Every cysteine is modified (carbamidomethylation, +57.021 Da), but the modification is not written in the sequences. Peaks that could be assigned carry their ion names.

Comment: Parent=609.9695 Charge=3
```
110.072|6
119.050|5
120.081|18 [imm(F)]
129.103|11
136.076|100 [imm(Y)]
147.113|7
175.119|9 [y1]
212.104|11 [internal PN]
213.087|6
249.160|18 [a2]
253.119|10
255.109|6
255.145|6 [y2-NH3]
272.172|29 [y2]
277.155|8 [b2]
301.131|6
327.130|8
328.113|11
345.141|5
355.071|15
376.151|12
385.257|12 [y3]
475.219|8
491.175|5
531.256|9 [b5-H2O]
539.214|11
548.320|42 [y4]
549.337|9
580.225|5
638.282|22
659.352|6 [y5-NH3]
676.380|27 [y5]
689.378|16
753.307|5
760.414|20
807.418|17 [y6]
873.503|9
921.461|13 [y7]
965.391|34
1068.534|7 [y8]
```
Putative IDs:
* IYGSQPNFNMQYIPR (99%)
PTMs: none | Chemical formula: C83H122N22O23S | Precursor mass error: +5.1 ppm | Source protein: Cytoplasmic tyrosine-protein kinase BMX (BMX, P51813) | Protein positions: 223-237 | Taxon: Homo sapiens | Precursor neutral mass: 1826.887 Da

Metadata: The material is from Homo sapiens. Proteins were subjected to digestion with trypsin. These are HCD spectra.